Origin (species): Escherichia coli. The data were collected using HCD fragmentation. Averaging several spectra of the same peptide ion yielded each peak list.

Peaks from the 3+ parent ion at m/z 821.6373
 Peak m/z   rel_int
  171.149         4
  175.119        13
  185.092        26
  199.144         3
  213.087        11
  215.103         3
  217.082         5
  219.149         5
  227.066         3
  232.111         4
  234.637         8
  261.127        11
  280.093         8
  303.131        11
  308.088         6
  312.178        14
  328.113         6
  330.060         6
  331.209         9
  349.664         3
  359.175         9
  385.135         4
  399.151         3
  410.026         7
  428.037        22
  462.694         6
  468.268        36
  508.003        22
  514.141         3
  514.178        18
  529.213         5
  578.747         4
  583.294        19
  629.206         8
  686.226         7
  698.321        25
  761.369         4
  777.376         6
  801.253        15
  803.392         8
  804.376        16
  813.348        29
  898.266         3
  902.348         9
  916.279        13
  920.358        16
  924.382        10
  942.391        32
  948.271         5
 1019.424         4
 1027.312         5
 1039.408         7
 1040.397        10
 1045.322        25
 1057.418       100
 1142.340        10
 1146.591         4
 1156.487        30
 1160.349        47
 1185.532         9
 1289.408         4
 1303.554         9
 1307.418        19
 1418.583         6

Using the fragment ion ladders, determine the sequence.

The 3+ precursor at m/z 821.6373 corresponds to a neutral mass of 2461.890 Da.

y series, C-terminal end first, starting from the mass of water plus a proton (19.018):
y2 312.178: +293.160 = a mass that would fit H + R
y 468.268: +156.090 = a mass that would fit R, or G + V
y 583.294: +115.026 = D
y 698.321: +115.027 = D
y 813.348: +115.027 = D
y 942.391: +129.043 = E
y 1057.418: +115.027 = D
y 1156.487: +99.069 = V
y 1303.554: +147.067 = F
y 1418.583: +115.029 = D
MH+ minus the last y ion: 1044.31 = an unresolved gap

b ions, from the N-terminus, starting at a proton (1.007):
b2 213.087: +212.080 = a mass that would fit D + P
b3 328.113: +115.026 = maybe D
b4 385.135: +57.022 = G
b5 514.178: +129.043 = E
b6 629.206: +115.028 = D
b7 686.226: +57.020 = G
b8 801.253: +115.027 = D
b9 916.279: +115.026 = D
b10 1045.322: +129.043 = E
b11 1160.349: +115.027 = D
b12 1307.418: +147.069 = F

Putting the steps together: [212.080][115.026]GEDGDDEDFVDEDDD[156.090][293.160]. This is not a full sequence.

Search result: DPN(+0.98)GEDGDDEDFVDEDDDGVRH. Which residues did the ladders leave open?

212.080 = DP (calculated 212.080)
115.026 = N(+0.98) (calculated 115.027)
156.090 = GV (calculated 156.090)
293.160 = RH (calculated 293.160)
Calculated mass 2461.890 Da; observed 2461.890 Da.

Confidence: fairly confident, 95%
Next best: PDN(+0.98)GEDGDDEDFVDEDDDGVRH (doubtful, 5%)
Labelled peaks, assuming the first: 185.092 a2, 213.087 b2, 215.103 int(VD), 234.637 y4^2, 312.178 y2, 328.113 b3, 349.664 y6^2, 385.135 b4, 399.151 int(PN(+0.98)GE), 462.694 y8-18^2, 468.268 y4, 514.178 b5, 529.213 y9^2, 578.747 y10^2, 583.294 y5, 629.206 b6, 686.226 b7, 698.321 y6, 801.253 b8, 813.348 y7, 898.266 b9-18, 916.279 b9, 924.382 y8-18, 942.391 y8, 1027.312 b10-18, 1039.408 y9-18, 1040.397 y9-17, 1045.322 b10, 1057.418 y9, 1142.340 b11-18, 1156.487 y10, 1160.349 b11, 1289.408 b12-18, 1303.554 y11, 1307.418 b12, 1418.583 y12